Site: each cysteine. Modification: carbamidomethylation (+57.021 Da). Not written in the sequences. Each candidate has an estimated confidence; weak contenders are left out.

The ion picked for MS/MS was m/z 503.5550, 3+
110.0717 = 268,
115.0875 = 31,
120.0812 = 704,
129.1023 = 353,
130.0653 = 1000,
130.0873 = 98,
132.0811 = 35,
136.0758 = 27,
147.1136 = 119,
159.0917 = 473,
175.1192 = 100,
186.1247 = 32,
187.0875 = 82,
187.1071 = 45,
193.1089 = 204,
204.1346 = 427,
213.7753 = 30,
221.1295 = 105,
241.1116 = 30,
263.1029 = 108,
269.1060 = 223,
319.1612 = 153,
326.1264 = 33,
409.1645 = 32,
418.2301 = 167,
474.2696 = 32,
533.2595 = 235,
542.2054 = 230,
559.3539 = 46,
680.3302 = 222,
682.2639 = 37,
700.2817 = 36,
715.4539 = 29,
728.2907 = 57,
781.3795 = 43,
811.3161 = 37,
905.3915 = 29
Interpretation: HMGTDWTFDVDGK [0.99]
Chemical formula: C66H93N17O22S
Calculated mass: 1507.6402 Da
Precursor mass error: +2.0 ppm
Share of listed intensity explained: 69%
Backbone bonds with an ion: 10 of 12
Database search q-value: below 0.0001
Source protein: Chaperone protein DnaK (dnaK_2, A0A4Y4B644)
Residues: 72-84
Fragment matches:
110.0717 = 268 = imm. H,
115.0875 = 31 = unknown,
120.0812 = 704 = imm. F,
129.1023 = 353 = y1-18,
130.0653 = 1000 = unknown,
130.0873 = 98 = y1-17,
132.0811 = 35 = unknown,
136.0758 = 27 = unknown,
147.1136 = 119 = y1,
159.0917 = 473 = imm. W,
175.1192 = 100 = unknown,
186.1247 = 32 = y2-18,
187.0875 = 82 = unknown,
187.1071 = 45 = y2-17,
193.1089 = 204 = unknown,
204.1346 = 427 = y2,
213.7753 = 30 = unknown,
221.1295 = 105 = unknown,
241.1116 = 30 = a2,
263.1029 = 108 = int FD,
269.1060 = 223 = b2,
319.1612 = 153 = y3,
326.1264 = 33 = b3,
409.1645 = 32 = b4-18,
418.2301 = 167 = y4,
474.2696 = 32 = unknown,
533.2595 = 235 = y5,
542.2054 = 230 = b5,
559.3539 = 46 = unknown,
680.3302 = 222 = y6,
682.2639 = 37 = unknown,
700.2817 = 36 = unknown,
715.4539 = 29 = unknown,
728.2907 = 57 = b6,
781.3795 = 43 = y7,
811.3161 = 37 = b7-18,
905.3915 = 29 = unknown

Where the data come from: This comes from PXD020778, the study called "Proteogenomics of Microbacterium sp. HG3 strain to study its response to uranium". Species sampled: Microbacterium sp. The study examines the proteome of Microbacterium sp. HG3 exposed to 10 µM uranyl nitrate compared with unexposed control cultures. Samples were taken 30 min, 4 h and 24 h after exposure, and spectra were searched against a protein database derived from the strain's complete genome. Recorded for this sample: strain: HG3. The protease used was trypsin. Run on Q Exactive HF.